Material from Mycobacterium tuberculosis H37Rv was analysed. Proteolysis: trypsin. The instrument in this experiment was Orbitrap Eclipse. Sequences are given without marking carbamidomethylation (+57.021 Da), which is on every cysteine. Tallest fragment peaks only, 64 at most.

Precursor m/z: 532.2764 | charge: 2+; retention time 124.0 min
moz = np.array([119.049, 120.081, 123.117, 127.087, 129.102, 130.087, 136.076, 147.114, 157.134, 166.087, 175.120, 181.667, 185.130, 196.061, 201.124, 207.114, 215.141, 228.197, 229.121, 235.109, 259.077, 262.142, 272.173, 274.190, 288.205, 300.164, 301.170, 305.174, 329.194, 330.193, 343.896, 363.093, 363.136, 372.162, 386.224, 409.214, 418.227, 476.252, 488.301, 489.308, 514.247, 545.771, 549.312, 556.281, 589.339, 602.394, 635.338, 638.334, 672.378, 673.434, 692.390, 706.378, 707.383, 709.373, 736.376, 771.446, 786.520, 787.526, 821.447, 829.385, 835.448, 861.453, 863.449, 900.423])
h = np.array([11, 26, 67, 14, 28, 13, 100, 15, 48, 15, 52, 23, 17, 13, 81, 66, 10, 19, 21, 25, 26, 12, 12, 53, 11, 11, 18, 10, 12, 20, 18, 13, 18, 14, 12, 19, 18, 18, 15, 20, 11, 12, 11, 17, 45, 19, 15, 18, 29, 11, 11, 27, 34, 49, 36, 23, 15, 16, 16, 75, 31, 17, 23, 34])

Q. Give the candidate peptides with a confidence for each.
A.
- DIVM(+15.99)LSDVR, probability 99%

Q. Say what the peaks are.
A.
y1: 175.120
a2: 201.124
b2: 229.121
y2: 274.190
y7-CH4SO++: 386.224
y7-H2O++: 409.214
y7++: 418.227
y4: 476.252
y5: 589.339
y6-CH4SO: 672.378
y6: 736.376
y7-CH4SO: 771.446
y7: 835.448

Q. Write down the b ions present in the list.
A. b2.